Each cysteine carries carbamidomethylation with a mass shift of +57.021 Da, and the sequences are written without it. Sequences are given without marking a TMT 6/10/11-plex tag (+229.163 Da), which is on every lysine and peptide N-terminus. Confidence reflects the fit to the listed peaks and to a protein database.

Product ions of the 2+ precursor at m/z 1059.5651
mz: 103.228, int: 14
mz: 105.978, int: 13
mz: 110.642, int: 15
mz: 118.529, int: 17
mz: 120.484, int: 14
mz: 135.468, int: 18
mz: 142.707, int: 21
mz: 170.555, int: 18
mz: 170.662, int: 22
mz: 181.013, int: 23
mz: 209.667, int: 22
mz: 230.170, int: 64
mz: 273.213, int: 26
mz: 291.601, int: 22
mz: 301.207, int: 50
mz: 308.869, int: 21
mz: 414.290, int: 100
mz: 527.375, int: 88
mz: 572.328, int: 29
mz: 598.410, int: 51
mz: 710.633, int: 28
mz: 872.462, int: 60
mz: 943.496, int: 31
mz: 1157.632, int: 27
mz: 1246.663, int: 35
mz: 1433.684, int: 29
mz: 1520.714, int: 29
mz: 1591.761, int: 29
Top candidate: ALLASSCGSVAPASIMTPR (confidence 0.90)
PTMs: only the fixed ones
Calculated monoisotopic mass: 2117.1176 Da
Error: -0.9 ppm
Explained intensity: 65%
Species: Felis catus
Neutral mass: 2117.116 Da
Matched peaks: b2 at 414.290, b3 at 527.375, cleaved tag at 230.170, y8 at 872.462, b4 at 598.410, b1 at 301.207, b11 at 1246.663, y9 at 943.496, y15 at 1520.714, y14 at 1433.684, y16 at 1591.761, a1 at 273.213

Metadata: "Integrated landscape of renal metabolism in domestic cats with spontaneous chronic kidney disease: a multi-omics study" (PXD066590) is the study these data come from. The analysed material came from Felis catus. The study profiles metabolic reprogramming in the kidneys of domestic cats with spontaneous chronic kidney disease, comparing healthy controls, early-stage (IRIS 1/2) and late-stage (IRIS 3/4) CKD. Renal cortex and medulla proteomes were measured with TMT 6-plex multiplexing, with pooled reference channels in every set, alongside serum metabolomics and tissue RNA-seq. The protease used was trypsin. Analysis was carried out on Orbitrap Fusion Lumos.